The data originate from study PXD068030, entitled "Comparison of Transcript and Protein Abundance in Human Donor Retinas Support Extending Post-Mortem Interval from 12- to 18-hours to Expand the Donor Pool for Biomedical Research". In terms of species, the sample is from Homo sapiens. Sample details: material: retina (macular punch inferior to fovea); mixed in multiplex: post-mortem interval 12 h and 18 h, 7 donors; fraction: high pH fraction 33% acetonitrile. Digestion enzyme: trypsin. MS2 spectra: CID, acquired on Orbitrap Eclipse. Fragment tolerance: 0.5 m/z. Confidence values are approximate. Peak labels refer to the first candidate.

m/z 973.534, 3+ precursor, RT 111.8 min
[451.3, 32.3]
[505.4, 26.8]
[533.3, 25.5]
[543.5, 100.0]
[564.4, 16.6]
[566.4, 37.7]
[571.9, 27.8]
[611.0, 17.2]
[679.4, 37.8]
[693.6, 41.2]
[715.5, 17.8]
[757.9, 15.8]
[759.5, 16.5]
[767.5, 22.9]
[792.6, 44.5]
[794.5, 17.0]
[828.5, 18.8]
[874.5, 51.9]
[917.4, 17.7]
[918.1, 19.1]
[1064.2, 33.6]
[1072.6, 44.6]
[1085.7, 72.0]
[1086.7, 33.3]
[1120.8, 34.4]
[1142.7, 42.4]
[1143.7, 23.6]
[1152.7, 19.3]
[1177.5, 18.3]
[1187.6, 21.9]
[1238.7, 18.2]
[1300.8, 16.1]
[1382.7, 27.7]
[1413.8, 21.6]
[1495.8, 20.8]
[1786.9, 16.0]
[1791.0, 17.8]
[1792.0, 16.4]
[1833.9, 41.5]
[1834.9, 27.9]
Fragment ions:
451.3: y1 +K(tmtpro)
566.4: y2 +D
679.4: y3 +L
792.6: y4 +L
1085.7: y7 +PPV
543.5: y7^2+
1142.7: y8 +G
571.9: y8^2+
767.5: y11^2+ +FDE
505.4: b2 +(tmtpro)-SI
715.5: b4 +PI
828.5: b5 +L
1238.7: b8 +C(cam)SY
1833.9: b13
917.4: b13^2+
1064.2: b16^2+ +PPV
1120.8: b17^2+ +L
1177.5: b18^2+ +L
874.5: y5-17
757.9: b10-18^2+
693.6: b9^2+ or y10^2+
1086.7: y7 iso1
1143.7: y8 iso1
1834.9: b13 iso1
Interpretation: (tmtpro)-SIPILC(cam)SYFFDEGPPVLLDK(tmtpro)
Reliability: 99%
Also possible: none
Modifications: a TMTpro tag on the N-terminus, carbamidomethylation on C6 and a TMTpro tag on K20; Backbone bonds with an ion: 11 of 19; Protein match: Retinol-binding protein 3 (RBP3, P10745); Protein positions: 1091-1110; Organism: Homo sapiens; Cleavage: one end was not made by the enzyme